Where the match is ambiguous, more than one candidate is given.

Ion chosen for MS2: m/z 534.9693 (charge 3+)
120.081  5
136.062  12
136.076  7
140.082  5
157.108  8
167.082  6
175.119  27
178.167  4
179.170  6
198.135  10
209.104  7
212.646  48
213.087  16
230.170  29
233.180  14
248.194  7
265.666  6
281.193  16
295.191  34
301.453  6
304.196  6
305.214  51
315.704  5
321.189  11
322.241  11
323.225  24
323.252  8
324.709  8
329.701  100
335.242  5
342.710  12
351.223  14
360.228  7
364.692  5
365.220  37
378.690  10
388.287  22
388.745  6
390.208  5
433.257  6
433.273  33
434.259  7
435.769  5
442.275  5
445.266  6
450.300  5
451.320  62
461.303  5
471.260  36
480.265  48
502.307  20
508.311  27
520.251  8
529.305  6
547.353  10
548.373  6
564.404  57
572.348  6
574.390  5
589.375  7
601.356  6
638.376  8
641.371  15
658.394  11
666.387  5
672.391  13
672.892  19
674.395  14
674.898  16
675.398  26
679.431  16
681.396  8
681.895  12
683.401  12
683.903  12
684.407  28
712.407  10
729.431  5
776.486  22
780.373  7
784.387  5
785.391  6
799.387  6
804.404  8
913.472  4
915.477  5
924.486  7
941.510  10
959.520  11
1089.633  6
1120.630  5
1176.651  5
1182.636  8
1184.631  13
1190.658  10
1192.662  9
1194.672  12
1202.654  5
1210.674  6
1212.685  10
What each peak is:
* 451.320 = y1
* 564.404 = y2
* 679.431 = y3
* 776.486 = y4
* 388.745 = y4^2
* 433.273 = b1
* 589.375 = b2
* 295.191 = b2^2
* 378.690 = b3^2
* 520.251 = b6^2
* 572.348 = b2-17
* 658.394 = b3-98
* 329.701 = b3-98^2
* 729.431 = b4-98
* 365.220 = b4-98^2
* 941.510 = b6-98
* 471.260 = b6-98^2
* 502.307 = precursor-98^3
* 305.214 = whole tag
ID: (tmtpro)-QRS(ph)APDLK(tmtpro) - 99%
Modified residues: a TMTpro tag on the N-terminus, phosphorylation on S3 and a TMTpro tag on K8
Precursor error: +4.6 ppm
Matched intensity: 38%
Bond coverage: 7 of 7
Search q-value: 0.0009
Protein: Kinesin-like protein KIF1C (Kif1c, O35071)
Organism: Mus musculus
Observed mass: 1601.886 Da
Residues whose order the peaks leave open: none

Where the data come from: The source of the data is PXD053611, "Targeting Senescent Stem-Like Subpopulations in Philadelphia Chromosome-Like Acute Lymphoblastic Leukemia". Sample organism: Mus musculus. Experimental condition: run type: fraction series; material: leukemia cells from xenograft; health: CRLF2-rearranged Ph-like B-cell acute lymphoblastic leukemia; treatment: ruxolitinib in vivo; extract: TiO2 phosphopeptide enrichment; mixed channels: ruxolitinib 0, 3, 7, 28, 56 days in two xenograft models; fraction: 9. The digestion used trypsin. MS2 spectra: HCD, acquired on Q Exactive HF.